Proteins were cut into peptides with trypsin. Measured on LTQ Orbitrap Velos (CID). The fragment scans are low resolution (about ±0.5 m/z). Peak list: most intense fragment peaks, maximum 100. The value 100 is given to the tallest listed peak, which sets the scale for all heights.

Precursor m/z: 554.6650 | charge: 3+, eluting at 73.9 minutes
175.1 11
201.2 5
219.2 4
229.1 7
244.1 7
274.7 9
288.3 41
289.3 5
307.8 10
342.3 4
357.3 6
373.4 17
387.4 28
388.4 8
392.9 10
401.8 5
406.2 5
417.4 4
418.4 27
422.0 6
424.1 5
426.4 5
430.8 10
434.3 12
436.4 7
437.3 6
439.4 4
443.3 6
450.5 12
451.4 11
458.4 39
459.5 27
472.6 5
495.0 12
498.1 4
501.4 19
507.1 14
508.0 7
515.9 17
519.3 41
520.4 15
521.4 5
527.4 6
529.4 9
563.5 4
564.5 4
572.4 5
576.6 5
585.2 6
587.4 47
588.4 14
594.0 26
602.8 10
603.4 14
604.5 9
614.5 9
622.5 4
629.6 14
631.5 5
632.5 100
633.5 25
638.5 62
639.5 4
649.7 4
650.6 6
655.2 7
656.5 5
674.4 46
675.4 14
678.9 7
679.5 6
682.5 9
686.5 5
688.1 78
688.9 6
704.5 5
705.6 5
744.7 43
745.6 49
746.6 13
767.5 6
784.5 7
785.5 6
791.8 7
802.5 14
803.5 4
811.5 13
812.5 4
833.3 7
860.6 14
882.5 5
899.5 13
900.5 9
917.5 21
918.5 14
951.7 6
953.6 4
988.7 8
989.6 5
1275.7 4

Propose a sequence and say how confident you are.
1) [iTRAQ8plex]-LTILDQSEAVIR (confidence 90%)

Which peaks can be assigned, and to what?
175.1 is y1, 288.3 is y2, 373.4 is b4++, 387.4 is y3, 388.4 is y3 isotope, 392.9 is y7-H2O++, 401.8 is y7++, 418.4 is b1, 450.5 is y8-H2O++, 458.4 is y4, 495.0 is b6++, 501.4 is b2-H2O, 515.9 is y9++, 519.3 is b2, 520.4 is b2 isotope, 529.4 is b7-H2O++, 572.4 is y10++, 587.4 is y5, 588.4 is y5 isotope, 594.0 is b8-H2O++, 602.8 is b8++, 614.5 is b3-H2O, 629.6 is b9-H2O++, 632.5 is b3, 633.5 is b3 isotope, 638.5 is b9++, 656.5 is y6-H2O, 674.4 is y6, 675.4 is y6 isotope, 688.1 is b10++, 744.7 is b11++, 745.6 is b4, 746.6 is b4 isotope, 802.5 is y7, 803.5 is y7 isotope, 860.6 is b5, 899.5 is y8-H2O, 900.5 is y8-H2O isotope, 917.5 is y8, 918.5 is y8 isotope, 988.7 is b6, 989.6 is b6 isotope